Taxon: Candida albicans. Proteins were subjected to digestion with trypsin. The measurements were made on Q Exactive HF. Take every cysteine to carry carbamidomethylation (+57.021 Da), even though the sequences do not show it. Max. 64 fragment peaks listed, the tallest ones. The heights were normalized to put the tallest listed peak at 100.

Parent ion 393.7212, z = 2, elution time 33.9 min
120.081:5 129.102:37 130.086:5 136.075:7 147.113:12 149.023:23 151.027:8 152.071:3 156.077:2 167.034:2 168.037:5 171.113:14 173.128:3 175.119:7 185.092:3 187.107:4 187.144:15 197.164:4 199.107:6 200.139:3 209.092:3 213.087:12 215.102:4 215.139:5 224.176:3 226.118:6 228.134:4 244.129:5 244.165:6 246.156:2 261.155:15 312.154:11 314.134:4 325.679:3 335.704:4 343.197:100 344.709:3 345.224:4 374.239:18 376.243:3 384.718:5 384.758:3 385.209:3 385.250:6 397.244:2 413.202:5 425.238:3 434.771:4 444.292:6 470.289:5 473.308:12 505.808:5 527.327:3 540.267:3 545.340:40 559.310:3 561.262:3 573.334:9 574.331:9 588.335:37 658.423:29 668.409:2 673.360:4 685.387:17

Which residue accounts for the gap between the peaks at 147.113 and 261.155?
A residue mass of 114.043, that of asparagine (N), matches the observed gap of 114.042.

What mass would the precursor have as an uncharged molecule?
The value is 785.428 Da, the product of (m/z − 1.00728) and 2.

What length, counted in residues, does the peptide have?
Peptide length = 7 residues.

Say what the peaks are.
129.102  y1-H2O
130.086  y1-NH3
147.113  y1
171.113  a2
185.092  internal PD-CO
187.107  internal DV-CO
199.107  b2
200.139  internal LN-CO
213.087  internal PD
215.102  internal DV
228.134  internal LN
244.129  y2-NH3
261.155  y2
312.154  internal PDV
314.134  b3
343.197  y6^2+
374.239  y3
384.718  precursor-H2O^2+
385.209  precursor-NH3^2+
413.202  b4
425.238  internal PDVL
473.308  y4
588.335  y5
685.387  y6

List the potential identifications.
TPDVLNK (near certain, 99%)
Probable co-eluting peptide: KLTVGLR [z=2] - y1 175.119, y3 345.224, y4 444.292, y5 545.340, y6 658.423